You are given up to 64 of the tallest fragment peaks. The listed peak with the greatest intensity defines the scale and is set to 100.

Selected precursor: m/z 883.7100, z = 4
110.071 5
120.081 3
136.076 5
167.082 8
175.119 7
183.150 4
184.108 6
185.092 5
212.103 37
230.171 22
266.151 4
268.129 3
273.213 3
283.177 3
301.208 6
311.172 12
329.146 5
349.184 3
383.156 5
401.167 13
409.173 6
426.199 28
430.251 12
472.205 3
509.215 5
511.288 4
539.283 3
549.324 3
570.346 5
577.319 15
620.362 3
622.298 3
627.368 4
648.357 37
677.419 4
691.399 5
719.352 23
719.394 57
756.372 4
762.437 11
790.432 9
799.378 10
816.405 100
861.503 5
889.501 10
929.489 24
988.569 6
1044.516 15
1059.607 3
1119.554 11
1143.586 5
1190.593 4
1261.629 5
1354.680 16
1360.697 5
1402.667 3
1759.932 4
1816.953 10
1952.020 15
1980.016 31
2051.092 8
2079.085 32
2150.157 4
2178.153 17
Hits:
1) [+229.1629]-AEFAAPSTDAPDK[+229.1629]GYVVPNVDLPPLC[+57.0215]SSR, probability 99%
Explained intensity: 90%; Bond coverage: 22 of 28; From protein: Exosome complex component RRP43 (EXOSC8, Q96B26); Residues: 64-92; Protein's organism: Homo sapiens; Residues whose order the peaks leave open: P6-D9, P11-D12, P18-N19
Marked peaks:
y1: 175.119
y3: 349.184
y4: 509.215
y5: 622.298
y6: 719.352
y7: 816.405
y8: 929.489
y9: 1044.516
y10: 1143.586
y12: 1354.680
b1: 301.208
b2: 430.251
b3: 577.319
b4: 648.357
b5: 719.394
b9: 1119.554
b10: 1190.593
b12: 1402.667
b13: 1759.932
b14: 1816.953
b15: 1980.016
b16: 2079.085
b17: 2178.153
y7-NH3: 799.378
a1: 273.213
a3: 549.324
a4: 620.362
a5: 691.399
a15: 1952.020
a16: 2051.092
a17: 2150.157
internal PS-H2O: 167.082
internal PN-CO: 184.108
internal PS: 185.092
internal PN: 212.103
internal VPN: 311.172
internal NVD: 329.146
internal PSTD: 401.167
internal PNVD: 426.199
internal PSTDA: 472.205
internal PNVDL: 539.283
internal PDK[+229.1629]: 570.346
internal PDK[+229.1629]G: 627.368
internal K[+229.1629]GYV: 677.419
internal PDK[+229.1629]GY: 790.432
internal PDK[+229.1629]GYV: 889.501
imm(F): 120.081
imm(Y): 136.076
intact tag: 230.171

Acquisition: Sample source (organism): Homo sapiens. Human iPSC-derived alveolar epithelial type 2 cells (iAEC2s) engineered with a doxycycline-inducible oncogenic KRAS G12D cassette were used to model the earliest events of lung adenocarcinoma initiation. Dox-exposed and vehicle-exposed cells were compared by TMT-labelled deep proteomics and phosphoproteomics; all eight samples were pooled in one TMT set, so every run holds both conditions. Recorded for this sample: strain: iPSC line with NKX2-1 GFP and SFTPC tdTomato reporters; material: iPSC-derived alveolar epithelial type 2 cells; genotype: doxycycline-inducible KRAS G12D in AAVS1; extract: whole proteome; tmt mix: doxycycline vs vehicle. Digest: trypsin. Acquisition was done on Q Exactive HF-X. Fragment peaks have been charge-reduced to 1+ wherever their charge could be determined.